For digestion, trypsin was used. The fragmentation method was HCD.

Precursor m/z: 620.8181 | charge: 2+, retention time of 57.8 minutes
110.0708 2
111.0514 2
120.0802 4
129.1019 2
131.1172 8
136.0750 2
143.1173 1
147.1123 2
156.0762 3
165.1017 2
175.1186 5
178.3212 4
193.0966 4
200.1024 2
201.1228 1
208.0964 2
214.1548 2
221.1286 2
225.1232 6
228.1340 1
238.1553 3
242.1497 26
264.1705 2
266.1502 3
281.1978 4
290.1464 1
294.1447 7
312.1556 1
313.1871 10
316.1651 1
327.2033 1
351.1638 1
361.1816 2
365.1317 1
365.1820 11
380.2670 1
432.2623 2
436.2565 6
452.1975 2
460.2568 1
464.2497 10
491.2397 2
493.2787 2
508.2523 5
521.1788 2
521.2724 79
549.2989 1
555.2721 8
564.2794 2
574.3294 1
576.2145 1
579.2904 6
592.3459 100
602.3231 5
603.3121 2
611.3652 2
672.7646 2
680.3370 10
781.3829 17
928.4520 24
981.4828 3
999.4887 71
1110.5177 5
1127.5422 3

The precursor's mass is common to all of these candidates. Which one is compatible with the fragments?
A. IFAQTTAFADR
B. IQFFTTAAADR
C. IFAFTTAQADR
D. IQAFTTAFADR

Candidate D, IQAFTTAFADR. b and y ion matches: 10 for A, 7 for B, 5 for C and 14 for D.

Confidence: firm
Explained peaks:
  175.1186 y(1)
  290.1464 y(2)
  361.1816 y(3)
  508.2523 y(4)
  579.2904 y(5)
  680.3370 y(6)
  781.3829 y(7)
  928.4520 y(8)
  999.4887 y(9)
  1127.5422 y(10)
  564.2794 y(10) 2+
  242.1497 b(2)
  313.1871 b(3)
  460.2568 b(4)
  981.4828 y(9)-H2O
  491.2397 y(9)-H2O 2+
  1110.5177 y(10)-NH3
  555.2721 y(10)-H2O 2+
  225.1232 b(2)-NH3
  214.1548 a(2)
  432.2623 a(4)
  200.1024 int. QA
  120.0802 imm(F)